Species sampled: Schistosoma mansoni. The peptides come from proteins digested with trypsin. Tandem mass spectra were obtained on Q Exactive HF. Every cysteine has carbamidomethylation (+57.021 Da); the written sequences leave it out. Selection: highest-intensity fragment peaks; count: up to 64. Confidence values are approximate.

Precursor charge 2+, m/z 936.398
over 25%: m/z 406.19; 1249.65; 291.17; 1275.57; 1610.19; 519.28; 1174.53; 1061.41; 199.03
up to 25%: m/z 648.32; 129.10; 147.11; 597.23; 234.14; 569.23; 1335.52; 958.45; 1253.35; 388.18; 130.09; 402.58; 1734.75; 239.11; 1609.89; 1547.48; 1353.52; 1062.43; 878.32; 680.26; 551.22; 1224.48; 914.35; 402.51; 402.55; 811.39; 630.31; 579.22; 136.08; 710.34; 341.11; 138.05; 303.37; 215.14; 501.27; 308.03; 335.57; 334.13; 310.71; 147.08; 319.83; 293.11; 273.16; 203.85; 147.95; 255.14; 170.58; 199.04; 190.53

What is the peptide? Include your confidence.
EDNTHTSEFYELN[Deamidated]GSK
Assignment confidence: confident, 99%

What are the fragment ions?
- 406.19: y4
- 291.17: y3
- 1275.57: y11
- 519.28: y5
- 1174.53: y10
- 1061.41: b9
- 648.32: y6
- 129.10: y1-H2O
- 147.11: y1
- 597.23: b5
- 234.14: y2
- 569.23: a5
- 1335.52: b11-H2O
- 958.45: y8
- 388.18: y4-H2O
- 130.09: y1-NH3
- 239.11: int TH
- 1353.52: b11
- 680.26: b6-H2O
- 1224.48: b10
- 914.35: b8
- 630.31: y6-H2O
- 579.22: b5-H2O
- 136.08: immonium Y
- 341.11: b3-H2O
- 501.27: y5-H2O
- 293.11: int YE
- 273.16: y3-H2O

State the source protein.
Serpin, putative (A0A3Q0KGR1), residues 181 to 196.